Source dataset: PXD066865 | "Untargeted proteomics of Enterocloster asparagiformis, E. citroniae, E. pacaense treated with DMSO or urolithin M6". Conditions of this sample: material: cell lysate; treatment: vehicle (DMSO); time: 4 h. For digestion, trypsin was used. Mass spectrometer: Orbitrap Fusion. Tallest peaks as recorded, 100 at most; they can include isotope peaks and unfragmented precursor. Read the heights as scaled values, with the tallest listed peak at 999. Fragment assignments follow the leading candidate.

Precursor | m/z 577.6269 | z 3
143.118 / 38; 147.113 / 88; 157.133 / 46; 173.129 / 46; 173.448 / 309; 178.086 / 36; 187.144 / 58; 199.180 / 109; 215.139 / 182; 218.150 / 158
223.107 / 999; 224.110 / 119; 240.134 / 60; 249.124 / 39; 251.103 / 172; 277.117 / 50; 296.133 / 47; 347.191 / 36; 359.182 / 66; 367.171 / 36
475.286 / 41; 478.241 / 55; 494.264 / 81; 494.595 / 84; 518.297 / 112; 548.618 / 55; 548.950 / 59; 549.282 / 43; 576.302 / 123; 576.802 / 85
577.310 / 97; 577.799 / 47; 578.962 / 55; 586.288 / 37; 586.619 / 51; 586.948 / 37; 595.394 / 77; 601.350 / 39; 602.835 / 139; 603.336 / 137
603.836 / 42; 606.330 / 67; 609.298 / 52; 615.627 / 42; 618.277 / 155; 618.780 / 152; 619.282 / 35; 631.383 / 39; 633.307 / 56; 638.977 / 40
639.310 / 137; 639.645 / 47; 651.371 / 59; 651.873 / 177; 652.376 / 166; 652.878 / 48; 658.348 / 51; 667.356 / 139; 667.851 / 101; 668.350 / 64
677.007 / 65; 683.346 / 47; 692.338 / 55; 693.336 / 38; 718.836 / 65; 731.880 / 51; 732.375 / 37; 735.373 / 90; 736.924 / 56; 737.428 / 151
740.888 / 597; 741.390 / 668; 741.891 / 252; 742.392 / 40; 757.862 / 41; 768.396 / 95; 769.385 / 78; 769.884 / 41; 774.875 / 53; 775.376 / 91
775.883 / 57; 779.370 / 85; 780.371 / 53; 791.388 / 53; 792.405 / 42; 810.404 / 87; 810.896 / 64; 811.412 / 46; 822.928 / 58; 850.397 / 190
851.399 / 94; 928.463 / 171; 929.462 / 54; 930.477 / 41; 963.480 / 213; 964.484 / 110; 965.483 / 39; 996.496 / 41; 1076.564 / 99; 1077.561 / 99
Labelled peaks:
  147.113 y1 +K
  218.150 y2 +A
  347.191 y3 +E
  475.286 y4 +K
  606.330 y5 +M
  735.373 y6 +E
  850.397 y7 +D
  963.480 y8 +I
  1076.564 y9 +I
  602.835 y10++ +K
  667.356 y11++ +E
  740.888 y12++ +F
  494.264 y12+++
  548.618 y13+++ +Y
  251.103 b2 +SY
  768.396 b6
  996.496 b8 +ID
  359.182 y6-H2O++
  658.348 y11-H2O++
  731.880 y12-H2O++
  223.107 a2
  249.124 internal-FE-CO
  277.117 internal-FE
  518.297 internal-FEKI
  224.110 a2 isotope
  494.595 y12+++ isotope
  548.950 y13+++ isotope
  549.282 y13+++ 2nd isotope
  603.336 y10++ isotope
  603.836 y10++ 2nd isotope
  732.375 y12-H2O++ isotope
  741.390 y12++ isotope
  741.891 y12++ 2nd isotope
  742.392 y12++ 3rd isotope
  851.399 y7 isotope
  964.484 y8 isotope
  965.483 y8 2nd isotope
  1077.561 y9 isotope
Proposed peptide: SYFEKIIDEMKEAK
Match confidence: 0.99
Elemental formula: C78H123N17O25S | Precursor error: -0.5 ppm | Explained intensity: 54% | Bond coverage: 13 of 13 | Precursor neutral mass: 1729.859 Da